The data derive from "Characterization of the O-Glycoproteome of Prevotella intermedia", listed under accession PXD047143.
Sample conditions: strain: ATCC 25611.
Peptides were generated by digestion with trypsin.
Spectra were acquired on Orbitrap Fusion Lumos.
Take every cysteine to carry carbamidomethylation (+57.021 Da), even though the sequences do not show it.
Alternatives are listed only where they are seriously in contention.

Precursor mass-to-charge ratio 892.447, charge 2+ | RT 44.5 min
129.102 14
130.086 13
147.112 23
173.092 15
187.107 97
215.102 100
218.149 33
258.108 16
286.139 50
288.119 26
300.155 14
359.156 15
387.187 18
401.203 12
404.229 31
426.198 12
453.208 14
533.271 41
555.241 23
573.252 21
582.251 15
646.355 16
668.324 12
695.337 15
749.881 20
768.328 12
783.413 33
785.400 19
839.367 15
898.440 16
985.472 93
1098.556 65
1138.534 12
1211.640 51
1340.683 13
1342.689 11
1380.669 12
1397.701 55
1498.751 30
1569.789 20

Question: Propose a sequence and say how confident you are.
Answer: DVATGELLSDHIEWAK (almost certain, 99%)

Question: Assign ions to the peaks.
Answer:
| m/z | ion |
|---|---|
| 147.112 | y1 +K |
| 218.149 | y2 +A |
| 404.229 | y3 +W |
| 533.271 | y4 +E |
| 646.355 | y5 +I |
| 783.413 | y6 +H |
| 898.440 | y7 +D |
| 985.472 | y8 +S |
| 1098.556 | y9 +L |
| 1211.640 | y10 +L |
| 1340.683 | y11 +E |
| 1397.701 | y12 +G |
| 1498.751 | y13 +T |
| 749.881 | y13^2 |
| 1569.789 | y14 +A |
| 785.400 | y14^2 |
| 215.102 | b2 +DV |
| 286.139 | b3 +A |
| 387.187 | b4 +T |
| 573.252 | b6 +GE |
| 1138.534 | b11 |
| 1380.669 | b13 +IE |
| 129.102 | y1-H2O |
| 130.086 | y1-NH3 |
| 426.198 | b5-H2O |
| 555.241 | b6-H2O |
| 668.324 | b7-H2O |
| 187.107 | a2 |
| 173.092 | int AT |
| 288.119 | int TGE |
| 300.155 | int GEL |
| 359.156 | int ATGE |
| 401.203 | int TGEL |
| 453.208 | int LSDH |

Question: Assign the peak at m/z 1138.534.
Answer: m/z 1138.534 corresponds to b11, i.e. the first 11 residues (DVATGELLSDH), charge 1+.

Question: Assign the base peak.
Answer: m/z 215.102, ion b2, the first 2 residues (DV), charge 1+.